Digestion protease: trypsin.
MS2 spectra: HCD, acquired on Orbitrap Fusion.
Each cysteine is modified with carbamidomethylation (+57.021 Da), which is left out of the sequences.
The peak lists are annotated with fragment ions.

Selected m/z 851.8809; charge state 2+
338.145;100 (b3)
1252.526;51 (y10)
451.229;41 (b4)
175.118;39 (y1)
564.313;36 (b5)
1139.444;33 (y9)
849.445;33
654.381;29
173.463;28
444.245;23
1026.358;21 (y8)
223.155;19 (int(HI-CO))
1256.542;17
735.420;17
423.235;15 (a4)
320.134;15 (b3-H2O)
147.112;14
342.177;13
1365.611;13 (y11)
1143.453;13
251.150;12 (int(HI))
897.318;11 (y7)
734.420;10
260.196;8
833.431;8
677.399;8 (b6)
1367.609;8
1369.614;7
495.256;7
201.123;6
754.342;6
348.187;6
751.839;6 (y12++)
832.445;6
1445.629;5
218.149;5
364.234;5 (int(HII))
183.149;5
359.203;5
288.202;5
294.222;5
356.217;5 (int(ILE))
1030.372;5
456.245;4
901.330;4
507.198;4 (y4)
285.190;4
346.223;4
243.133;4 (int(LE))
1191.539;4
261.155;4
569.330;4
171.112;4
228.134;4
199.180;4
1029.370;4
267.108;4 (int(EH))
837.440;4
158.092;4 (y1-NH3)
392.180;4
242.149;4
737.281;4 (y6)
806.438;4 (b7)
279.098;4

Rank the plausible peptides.
AEHIILECTECGDR
Certainty: 99%
Other contenders: none

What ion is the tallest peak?
Ion b3 is the peak at m/z 338.145: the first 3 residues (AEH), charge 1+.

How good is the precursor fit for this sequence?
Error in ppm: +1.3 (calculated m/z 851.8798).

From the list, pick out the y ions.
y1, y4, y6, y7, y8, y9, y10, y11 and y12.